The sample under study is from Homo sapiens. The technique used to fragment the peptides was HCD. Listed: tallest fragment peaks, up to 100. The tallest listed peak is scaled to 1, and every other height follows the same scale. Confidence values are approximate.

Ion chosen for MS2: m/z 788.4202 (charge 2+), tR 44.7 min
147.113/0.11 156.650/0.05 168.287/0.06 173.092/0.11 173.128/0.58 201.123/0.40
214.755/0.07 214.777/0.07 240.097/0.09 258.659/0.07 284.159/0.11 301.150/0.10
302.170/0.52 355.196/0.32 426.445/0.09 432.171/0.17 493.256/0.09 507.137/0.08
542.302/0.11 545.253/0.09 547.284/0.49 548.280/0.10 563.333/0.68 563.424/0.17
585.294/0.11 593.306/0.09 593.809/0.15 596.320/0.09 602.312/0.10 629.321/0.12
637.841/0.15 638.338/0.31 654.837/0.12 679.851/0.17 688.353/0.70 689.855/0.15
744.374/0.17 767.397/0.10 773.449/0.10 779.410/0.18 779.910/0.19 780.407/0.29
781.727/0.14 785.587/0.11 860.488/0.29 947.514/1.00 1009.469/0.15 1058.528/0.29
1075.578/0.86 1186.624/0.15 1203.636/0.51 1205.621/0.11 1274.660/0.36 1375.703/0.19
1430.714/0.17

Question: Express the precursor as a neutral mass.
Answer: A neutral mass of 1574.826 Da follows from (m/z − 1.00728) × 2.

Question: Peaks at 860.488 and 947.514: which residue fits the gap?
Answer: The step is 87.026; serine (S) has residue mass 87.032 and matches it.

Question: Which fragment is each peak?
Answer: {"y1": 147.113, "y4": 547.284, "y6": 773.449, "y7": 860.488, "y8": 947.514, "y9": 1075.578, "y10": 1203.636, "y10^2": 602.312, "y11": 1274.660, "y11^2": 637.841, "y12": 1375.703, "y12^2": 688.353, "b2": 201.123, "b3": 302.170, "b6": 629.321, "y9-NH3": 1058.528, "y10-NH3": 1186.624, "y10-H2O^2": 593.306, "y10-NH3^2": 593.809, "y12-NH3^2": 679.851, "b3-H2O": 284.159, "b4-H2O": 355.196, "a2": 173.128, "p-H2O^2": 779.410, "p-NH3^2": 779.910, "TA internal": 173.092, "TAQ internal": 301.150, "p-NH3^2 isotope": 780.407}

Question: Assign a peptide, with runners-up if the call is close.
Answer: SLTAQQSSLIREDK
Match probability: 99%
Other possibilities: none